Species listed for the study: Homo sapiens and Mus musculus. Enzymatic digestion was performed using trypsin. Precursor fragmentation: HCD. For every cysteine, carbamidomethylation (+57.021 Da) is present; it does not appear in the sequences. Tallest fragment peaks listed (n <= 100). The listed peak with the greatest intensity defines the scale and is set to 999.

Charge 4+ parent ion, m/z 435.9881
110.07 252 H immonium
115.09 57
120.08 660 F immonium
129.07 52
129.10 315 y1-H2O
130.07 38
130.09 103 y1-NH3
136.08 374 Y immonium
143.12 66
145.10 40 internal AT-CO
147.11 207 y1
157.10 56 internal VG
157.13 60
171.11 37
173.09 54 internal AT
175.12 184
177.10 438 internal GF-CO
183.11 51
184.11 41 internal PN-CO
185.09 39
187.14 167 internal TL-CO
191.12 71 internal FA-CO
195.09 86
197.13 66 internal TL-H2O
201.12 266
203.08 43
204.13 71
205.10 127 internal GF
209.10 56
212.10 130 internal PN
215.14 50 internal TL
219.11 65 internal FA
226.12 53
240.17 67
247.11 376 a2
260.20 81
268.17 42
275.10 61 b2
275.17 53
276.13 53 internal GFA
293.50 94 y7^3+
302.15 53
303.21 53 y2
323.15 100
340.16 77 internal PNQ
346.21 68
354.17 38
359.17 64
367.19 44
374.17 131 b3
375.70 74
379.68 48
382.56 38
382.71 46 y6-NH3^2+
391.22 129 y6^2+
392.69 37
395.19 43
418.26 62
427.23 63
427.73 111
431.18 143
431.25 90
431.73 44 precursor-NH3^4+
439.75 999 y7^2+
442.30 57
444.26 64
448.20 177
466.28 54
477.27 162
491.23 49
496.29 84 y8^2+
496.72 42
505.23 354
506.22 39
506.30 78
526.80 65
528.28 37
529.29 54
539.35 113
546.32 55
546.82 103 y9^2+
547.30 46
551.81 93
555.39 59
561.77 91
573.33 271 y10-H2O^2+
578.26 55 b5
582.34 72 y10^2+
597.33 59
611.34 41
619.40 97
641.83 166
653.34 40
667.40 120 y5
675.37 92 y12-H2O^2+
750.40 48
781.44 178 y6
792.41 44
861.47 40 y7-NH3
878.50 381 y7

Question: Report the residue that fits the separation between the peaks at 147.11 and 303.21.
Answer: The gap comes to 156.10. The residue that fits is arginine (R), residue mass 156.10.

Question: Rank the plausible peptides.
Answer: [Gln->pyro-Glu]-QYVGFATLPNQVHRK, probability 90%